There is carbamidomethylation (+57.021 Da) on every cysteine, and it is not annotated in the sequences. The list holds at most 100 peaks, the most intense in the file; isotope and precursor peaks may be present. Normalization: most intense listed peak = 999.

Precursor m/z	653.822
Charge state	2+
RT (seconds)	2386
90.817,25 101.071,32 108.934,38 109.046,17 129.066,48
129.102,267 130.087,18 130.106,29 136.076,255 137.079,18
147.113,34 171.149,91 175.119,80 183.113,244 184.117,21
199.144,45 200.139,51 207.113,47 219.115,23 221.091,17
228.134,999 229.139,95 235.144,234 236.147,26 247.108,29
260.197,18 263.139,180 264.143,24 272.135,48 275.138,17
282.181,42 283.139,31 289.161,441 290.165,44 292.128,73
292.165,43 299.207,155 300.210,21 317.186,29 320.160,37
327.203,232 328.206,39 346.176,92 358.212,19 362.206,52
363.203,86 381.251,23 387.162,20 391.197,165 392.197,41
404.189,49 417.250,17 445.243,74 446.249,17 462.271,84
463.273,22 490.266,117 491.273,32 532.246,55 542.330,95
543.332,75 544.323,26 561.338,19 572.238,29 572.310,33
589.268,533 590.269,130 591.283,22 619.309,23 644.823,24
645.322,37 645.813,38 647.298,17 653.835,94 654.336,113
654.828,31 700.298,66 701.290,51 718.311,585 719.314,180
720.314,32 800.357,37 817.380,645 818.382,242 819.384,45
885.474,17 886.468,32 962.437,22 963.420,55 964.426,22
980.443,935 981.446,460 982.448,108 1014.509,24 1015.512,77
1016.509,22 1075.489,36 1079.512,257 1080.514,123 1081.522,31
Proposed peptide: GAVVYVEGQDNR
Assignment confidence: high, 99%
Mods: none; Formula: C55H87N17O20; Share of listed intensity explained: 77%; Cleavages seen: 10 of 11; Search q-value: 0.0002; Protein: Uncharacterized protein (PBR_1728, D8DW07); Position in protein: 120-131
Ions assigned:
175.119: y1
289.161: y2
404.189: y3
532.246: y4
589.268: y5
718.311: y6
817.380: y7
980.443: y8
1079.512: y9
129.066: b2
228.134: b3
327.203: b4
490.266: b5
272.135: y2-NH3
387.162: y3-NH3
572.238: y5-NH3
700.298: y6-H2O
701.290: y6-NH3
800.357: y7-NH3
962.437: y8-H2O
963.420: y8-NH3
101.071: a2
200.139: a3
299.207: a4
462.271: a5
644.823: precursor-H2O²⁺
171.149: int(VV-CO)
199.144: int(VV)
235.144: int(VY-CO)
263.139: int(VY)
362.206: int(VVY)
136.076: imm Y
137.079: imm Y M+1
229.139: b3 M+1
236.147: int(VY-CO) M+1
264.143: int(VY) M+1
290.165: y2 M+1
300.210: a4 M+1
328.206: b4 M+1
463.273: a5 M+1
491.273: b5 M+1
590.269: y5 M+1
645.322: precursor-H2O²⁺ M+1
719.314: y6 M+1
720.314: y6 M+2
818.382: y7 M+1
819.384: y7 M+2
964.426: y8-NH3 M+1
981.446: y8 M+1
982.448: y8 M+2
1080.514: y9 M+1
1081.522: y9 M+2

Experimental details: Biological source: Segatella baroniae B14. Sample conditions: strain: B14; material: cells; medium: M2-B. Proteolytic enzyme: trypsin. Fragmentation by HCD; spectra measured on Q Exactive HF.